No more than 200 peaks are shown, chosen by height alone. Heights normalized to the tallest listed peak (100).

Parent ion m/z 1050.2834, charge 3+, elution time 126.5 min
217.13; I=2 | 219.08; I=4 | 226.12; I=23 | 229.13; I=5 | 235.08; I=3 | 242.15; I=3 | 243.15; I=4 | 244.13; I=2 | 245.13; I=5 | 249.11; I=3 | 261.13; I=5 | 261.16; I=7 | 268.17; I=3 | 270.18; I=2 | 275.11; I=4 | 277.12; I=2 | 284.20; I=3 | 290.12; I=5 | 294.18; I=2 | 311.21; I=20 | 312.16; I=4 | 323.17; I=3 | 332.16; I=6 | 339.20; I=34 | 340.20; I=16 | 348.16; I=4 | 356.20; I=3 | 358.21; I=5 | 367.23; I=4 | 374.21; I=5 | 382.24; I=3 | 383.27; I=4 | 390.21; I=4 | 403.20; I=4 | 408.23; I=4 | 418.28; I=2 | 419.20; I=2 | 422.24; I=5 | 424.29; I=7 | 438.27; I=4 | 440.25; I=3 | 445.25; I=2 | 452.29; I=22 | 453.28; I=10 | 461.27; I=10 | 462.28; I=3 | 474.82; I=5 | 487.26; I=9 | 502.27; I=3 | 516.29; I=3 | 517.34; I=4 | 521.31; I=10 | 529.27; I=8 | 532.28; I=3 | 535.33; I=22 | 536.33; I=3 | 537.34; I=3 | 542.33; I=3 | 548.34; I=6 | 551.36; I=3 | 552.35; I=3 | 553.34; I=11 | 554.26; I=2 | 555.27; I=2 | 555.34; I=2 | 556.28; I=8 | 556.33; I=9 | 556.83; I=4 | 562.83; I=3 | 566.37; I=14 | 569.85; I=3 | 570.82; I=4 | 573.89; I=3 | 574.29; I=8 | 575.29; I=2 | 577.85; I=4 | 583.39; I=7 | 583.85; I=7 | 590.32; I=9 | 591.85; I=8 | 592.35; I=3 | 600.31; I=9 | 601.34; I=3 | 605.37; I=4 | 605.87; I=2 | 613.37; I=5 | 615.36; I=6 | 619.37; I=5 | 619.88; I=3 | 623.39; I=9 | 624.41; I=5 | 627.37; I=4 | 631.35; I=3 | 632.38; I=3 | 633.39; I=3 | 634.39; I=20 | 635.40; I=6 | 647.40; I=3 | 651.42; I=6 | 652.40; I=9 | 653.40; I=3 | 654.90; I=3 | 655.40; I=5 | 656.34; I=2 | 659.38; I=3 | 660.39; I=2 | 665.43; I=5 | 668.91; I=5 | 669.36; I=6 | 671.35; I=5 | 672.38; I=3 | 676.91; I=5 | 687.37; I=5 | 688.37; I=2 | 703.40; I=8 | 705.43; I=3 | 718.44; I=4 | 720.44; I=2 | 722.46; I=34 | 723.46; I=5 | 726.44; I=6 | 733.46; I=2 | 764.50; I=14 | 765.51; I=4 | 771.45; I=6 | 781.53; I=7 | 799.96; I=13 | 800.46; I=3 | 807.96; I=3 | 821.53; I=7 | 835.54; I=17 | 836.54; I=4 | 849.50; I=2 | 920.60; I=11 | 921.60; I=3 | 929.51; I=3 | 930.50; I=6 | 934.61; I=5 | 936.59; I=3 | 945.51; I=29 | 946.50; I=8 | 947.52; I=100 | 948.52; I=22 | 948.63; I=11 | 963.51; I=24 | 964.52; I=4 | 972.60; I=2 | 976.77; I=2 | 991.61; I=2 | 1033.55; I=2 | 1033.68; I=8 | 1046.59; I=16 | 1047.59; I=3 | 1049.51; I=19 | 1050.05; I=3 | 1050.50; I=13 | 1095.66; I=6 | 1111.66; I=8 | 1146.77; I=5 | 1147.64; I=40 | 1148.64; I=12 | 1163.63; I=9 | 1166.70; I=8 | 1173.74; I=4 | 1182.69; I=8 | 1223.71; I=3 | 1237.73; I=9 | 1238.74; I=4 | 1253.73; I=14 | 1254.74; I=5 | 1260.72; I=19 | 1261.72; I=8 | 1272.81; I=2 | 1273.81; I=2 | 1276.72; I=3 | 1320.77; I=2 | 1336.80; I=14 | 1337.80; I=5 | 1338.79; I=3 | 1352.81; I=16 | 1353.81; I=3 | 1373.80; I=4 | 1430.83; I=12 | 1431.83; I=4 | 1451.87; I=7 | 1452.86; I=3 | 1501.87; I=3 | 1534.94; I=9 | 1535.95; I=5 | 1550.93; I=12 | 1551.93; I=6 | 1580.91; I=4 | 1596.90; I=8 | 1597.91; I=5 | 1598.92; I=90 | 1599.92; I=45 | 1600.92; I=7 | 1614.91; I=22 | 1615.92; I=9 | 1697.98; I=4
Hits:
#1 VVPNKLLGVLLM(diox)AAVPAGLITVPFIESINK - strong, 90%
Calculated mass: 3147.8345 Da | Precursor mass error: -2.0 ppm | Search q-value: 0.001 | Source protein: Cytochrome b6-f complex subunit 4 (petD, P23230) | Location: 90-119 | Protein's organism: Chlamydomonas reinhardtii | Stretches of unproven order: V1-L6, P23-F24, S27-I28, N29-K30
Peak identities: 217.13 PF-CO internal, 226.12 PAG internal, 235.08 M(diox)A internal, 242.15 AAV internal, 243.15 y2-H2O, 244.13 y2-NH3, 245.13 PF internal, 261.16 y2, 268.17 AVP internal, 270.18 LGV internal, 277.12 LM(diox) internal, 284.20 LLG internal, 339.20 AAVP internal, 340.20 PNK internal, 348.16 LM(diox)A internal, 358.21 PFI internal, 383.27 LLGV internal, 390.21 LLM(diox) internal, 419.20 LM(diox)AA internal, 445.25 TVPF internal, 452.29 b9-NH3^2, 453.28 PNKL internal, 461.27 y4, 462.28 y4 iso1, 487.26 PFIE internal, 517.34 b10^2, 521.31 b5-NH3, 553.34 PAGLIT internal, 566.37 PNKLL internal, 573.89 b11^2, 574.29 PFIES internal, 575.29 PFIES internal iso1, 590.32 y5, 623.39 PNKLLG internal, 634.39 b6-NH3, 635.40 b6-NH3 iso1, 651.42 b6, 655.40 b12^2, 687.37 PFIESI internal, 688.37 PFIESI internal iso1, 703.40 y6, 726.44 b14^2, 764.50 b7, 765.51 b7 iso1, 799.96 y15^2, 800.46 y15^2 iso1, 821.53 b8, 849.50 y16^2, 920.60 b9, 921.60 b9 iso1, 929.51 y8-H2O, 930.50 y8-NH3, 947.52 y8, 948.52 y8 iso1, 1033.68 b10, 1046.59 y9, 1047.59 y9 iso1, 1146.77 b11, 1147.64 y10, 1148.64 y10 iso1, 1260.72 y11, 1261.72 y11 iso1, 1373.80 y12, 1430.83 y13, 1431.83 y13 iso1, 1451.87 b14, 1501.87 y14, 1550.93 b15, 1551.93 b15 iso1, 1580.91 y15-H2O, 1598.92 y15, 1599.92 y15 iso1, 1600.92 y15 iso2, 1697.98 y16

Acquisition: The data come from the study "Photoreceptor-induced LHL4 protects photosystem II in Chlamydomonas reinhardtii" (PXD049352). Organism(s): Chlamydomonas reinhardtii. The study examines how the LHC-like protein LHL4, induced by UV-B and blue light photoreceptor signalling in Chlamydomonas reinhardtii, protects photosystem II under light stress. Crosslinking mass spectrometry was applied to LHL4-containing blue native gel bands from thylakoids to map its interaction with monomeric photosystem II core complexes. The protease used was trypsin. Analysis was carried out on Orbitrap Exploris 480.